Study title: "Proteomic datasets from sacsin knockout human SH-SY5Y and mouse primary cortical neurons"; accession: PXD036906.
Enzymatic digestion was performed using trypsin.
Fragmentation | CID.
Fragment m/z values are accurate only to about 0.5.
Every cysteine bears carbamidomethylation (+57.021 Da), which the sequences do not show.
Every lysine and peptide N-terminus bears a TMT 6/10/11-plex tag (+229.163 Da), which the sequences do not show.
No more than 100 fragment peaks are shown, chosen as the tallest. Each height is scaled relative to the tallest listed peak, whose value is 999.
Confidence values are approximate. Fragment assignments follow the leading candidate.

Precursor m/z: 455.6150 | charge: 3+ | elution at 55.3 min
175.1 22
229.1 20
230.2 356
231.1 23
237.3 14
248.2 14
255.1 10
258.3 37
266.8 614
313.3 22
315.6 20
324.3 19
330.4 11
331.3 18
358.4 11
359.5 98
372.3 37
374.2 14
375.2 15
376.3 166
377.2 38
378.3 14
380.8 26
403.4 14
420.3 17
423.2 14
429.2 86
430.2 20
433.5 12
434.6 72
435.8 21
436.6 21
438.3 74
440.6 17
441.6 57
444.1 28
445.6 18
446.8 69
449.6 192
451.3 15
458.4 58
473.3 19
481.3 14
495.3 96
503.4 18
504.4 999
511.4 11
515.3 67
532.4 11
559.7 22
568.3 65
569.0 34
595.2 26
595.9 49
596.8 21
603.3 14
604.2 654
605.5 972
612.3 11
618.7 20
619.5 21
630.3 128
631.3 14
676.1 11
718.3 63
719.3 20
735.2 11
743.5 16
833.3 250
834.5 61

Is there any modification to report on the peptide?
No.

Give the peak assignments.
y1 376.3, y2(2+) 266.8, y4(2+) 380.8, b2 458.4, b3 605.5, b4 718.3, b5 833.3, b6(2+) 495.3, y3-NH3 630.3, p-H2O(3+) 449.6, y1 isotope 377.2, y3-NH3 isotope 631.3, b4 isotope 719.3, b5 isotope 834.5

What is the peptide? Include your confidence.
EVFLDRK - 0.99

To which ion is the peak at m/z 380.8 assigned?
The peak at m/z 380.8 is the ion y4(2+), which here means the last 4 residues (LDRK), charge 2+.

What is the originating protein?
Ubiquitin carboxyl-terminal hydrolase 33 (Usp33, Q8R5K2), residues 89 to 95 (not unique: other genes encoding it, 1).

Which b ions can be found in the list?
b2, b3, b4, b5 and b6.

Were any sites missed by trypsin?
It contains 1, located after R6.